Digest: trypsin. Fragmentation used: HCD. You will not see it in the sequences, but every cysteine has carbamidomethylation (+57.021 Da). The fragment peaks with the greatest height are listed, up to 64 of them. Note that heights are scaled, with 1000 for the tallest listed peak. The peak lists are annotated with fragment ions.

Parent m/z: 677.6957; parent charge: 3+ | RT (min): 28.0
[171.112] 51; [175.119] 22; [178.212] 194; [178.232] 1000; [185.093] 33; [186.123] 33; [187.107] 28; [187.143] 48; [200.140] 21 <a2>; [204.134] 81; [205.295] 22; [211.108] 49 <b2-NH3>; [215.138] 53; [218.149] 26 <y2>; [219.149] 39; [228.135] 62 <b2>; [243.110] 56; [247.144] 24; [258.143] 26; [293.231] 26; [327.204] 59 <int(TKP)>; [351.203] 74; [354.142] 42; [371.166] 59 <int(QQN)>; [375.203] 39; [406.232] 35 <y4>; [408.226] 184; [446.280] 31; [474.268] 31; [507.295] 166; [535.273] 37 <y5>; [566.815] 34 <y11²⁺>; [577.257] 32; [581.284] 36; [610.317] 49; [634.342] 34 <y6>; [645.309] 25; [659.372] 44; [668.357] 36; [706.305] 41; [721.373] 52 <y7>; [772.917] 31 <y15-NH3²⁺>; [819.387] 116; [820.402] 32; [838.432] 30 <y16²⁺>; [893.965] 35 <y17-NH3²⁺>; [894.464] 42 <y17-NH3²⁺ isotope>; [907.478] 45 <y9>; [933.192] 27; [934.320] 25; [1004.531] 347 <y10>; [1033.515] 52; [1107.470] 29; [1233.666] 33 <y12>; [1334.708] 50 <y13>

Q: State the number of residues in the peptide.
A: 19 residues in total.

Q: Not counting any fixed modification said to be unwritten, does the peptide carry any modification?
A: Modifications to report: none.

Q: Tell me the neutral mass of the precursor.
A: 2030.065 Da, the result of (m/z minus 1.00728) times 3.

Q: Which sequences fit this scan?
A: VQQNQVTTKPSVSVESTAK
Match confidence: firm, 99%

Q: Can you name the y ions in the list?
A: y2, y4, y5, y6, y7, y9, y10, y11, y12, y13 and y16.

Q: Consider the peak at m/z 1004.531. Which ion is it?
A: Identity of m/z 1004.531: y10 - the last 10 residues (PSVSVESTAK), charge 1+.

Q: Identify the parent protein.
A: Protein HIRA (HIRA, Q9LXN4), residues 422 to 440; number of other genes with the same peptide: 1.